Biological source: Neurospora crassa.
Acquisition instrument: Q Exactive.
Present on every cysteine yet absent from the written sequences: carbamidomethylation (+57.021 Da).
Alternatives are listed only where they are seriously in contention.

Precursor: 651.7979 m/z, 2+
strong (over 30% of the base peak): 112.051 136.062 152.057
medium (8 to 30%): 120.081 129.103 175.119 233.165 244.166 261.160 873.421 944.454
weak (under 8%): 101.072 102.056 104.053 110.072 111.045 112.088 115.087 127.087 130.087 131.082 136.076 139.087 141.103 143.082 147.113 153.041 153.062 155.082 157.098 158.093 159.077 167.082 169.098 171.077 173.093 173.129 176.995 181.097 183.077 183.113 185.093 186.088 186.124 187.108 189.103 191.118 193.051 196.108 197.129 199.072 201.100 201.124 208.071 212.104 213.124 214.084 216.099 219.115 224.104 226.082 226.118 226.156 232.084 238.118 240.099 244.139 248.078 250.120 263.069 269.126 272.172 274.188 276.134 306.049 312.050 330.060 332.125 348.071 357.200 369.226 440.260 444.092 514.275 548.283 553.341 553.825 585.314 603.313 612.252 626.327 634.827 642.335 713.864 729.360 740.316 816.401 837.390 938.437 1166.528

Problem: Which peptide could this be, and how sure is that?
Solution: LFAGSSGAGGGS(ph)VR - firm, 99%

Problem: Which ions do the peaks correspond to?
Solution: y1 +R at 175.119, y2 +V at 274.188, y6 at 612.252, y8 +GA at 740.316, b2 +LF at 261.160, y1-NH3 at 158.093, y6-H3PO4 at 514.275, y7-H3PO4 at 585.314, y8-H3PO4 at 642.335, y9-H3PO4 at 729.360, y10-H3PO4 at 816.401, y11-H3PO4 at 873.421, y12-H3PO4 at 944.454, a2 at 233.165, internal GAG at 186.088, internal AGS at 216.099, internal FAG at 276.134, imm. R-NH3 at 112.088, imm. F at 120.081

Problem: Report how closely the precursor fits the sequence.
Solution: Referenced to the computed m/z of 651.7955, the error is +3.6 ppm.